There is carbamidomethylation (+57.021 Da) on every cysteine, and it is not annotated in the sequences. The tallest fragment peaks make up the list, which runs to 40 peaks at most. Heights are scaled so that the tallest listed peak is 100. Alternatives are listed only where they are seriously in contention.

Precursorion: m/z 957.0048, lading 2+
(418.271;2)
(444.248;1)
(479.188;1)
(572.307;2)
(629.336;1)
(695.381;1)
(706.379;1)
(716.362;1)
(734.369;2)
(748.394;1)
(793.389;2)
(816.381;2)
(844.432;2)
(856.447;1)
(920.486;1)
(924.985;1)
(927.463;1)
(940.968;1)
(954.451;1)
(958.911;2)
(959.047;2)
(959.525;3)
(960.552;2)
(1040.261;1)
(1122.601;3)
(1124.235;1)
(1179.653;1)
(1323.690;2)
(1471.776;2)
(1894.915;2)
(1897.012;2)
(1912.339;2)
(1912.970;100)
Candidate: EIISFGSGYGGNSLLGK(hib)K
Estimated confidence: 0.35
Close rivals: none close
Measured neutral mass: 1911.995 Da
What each peak is:
- 1122.601: y10
- 1323.690: y13
- 418.271: y3
- 734.369: b7
- 572.307: b5-H2O
- 954.451: b9
- 629.336: b6-H2O
- 716.362: b7-H2O
- 1179.653: y11
- 706.379: a7

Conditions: This one is from Mus musculus. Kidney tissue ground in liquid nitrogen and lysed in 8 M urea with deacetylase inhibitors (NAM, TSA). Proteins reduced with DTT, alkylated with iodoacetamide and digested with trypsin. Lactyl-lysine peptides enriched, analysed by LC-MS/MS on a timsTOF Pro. Conditions of this sample: material: kidney. Cleaved with trypsin. The peptides were measured on timsTOF Pro. The software merged each recognised isotope cluster into one peak at charge 1.